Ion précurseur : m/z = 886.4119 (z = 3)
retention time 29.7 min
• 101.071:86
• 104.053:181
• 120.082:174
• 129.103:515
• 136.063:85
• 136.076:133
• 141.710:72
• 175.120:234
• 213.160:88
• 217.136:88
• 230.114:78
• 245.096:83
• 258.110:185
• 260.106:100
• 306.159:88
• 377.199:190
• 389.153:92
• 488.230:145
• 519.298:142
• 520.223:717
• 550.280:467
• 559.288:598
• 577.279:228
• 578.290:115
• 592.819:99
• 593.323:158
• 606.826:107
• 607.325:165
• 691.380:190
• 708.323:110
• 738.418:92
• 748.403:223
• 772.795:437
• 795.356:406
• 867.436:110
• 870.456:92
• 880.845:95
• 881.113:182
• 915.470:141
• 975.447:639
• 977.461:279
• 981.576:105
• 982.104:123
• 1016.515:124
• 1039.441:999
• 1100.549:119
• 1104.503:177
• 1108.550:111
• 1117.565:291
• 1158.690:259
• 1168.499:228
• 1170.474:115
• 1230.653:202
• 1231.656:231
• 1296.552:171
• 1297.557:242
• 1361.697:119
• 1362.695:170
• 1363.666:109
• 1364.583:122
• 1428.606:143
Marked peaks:
ion	m/z
y1 +R	175.12
y2 +M	306.16
y3 +A	377.20
y5 +AE	577.28
y6 +M	708.32
y7 +S	795.36
y9 +PM[Oxidation]	1039.44
y9^2	520.22
y10 +E	1168.50
y11 +Q	1296.55
b5	519.30
b7 +TA	691.38
b8 +G	748.40
b11 +PGN	1016.52
b12 +T	1117.57
b12^2	559.29
b13 +L	1230.65
b14 +M	1361.70
b19^2	975.45
y4-H2O	488.23
b12-NH3	1100.55
b12-H2O^2	550.28
b13-H2O^2	606.83
b13-NH3^2	607.33
int. TAG	230.11
int. PM[Oxidation]	245.10
int. QE	258.11
int. MQ	260.11
int. MQE	389.15
Imm-Q	101.07
Imm-M	104.05
Imm-F	120.08
b13 isotope	1231.66
y11 isotope	1297.56
b14 isotope	1362.70
Top hit: KAFTATAGPGNTLMQEPM[Oxidation]SMAEAMR (0.99)
Calculated monoisotopic mass: 2656.2118 Da
Mass error: +0.8 ppm
Share of listed intensity explained: 68%
Backbone bonds with an ion: 15 of 24
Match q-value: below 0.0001
Neutral mass: 2656.214 Da

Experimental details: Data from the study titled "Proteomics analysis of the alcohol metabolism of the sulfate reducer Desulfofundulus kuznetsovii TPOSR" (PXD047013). Source organism: Desulfofundulus sp. TPOSR. Conditions of this sample: strain: TPOSR (DSM 110707); genome: GCF_011393055.1; material: cells; treatment: lactate (20 mM) as electron donor; time: mid-exponential phase. Cleavage enzyme: trypsin. Note that the data were acquired on Orbitrap Exploris 480 with HCD fragmentation.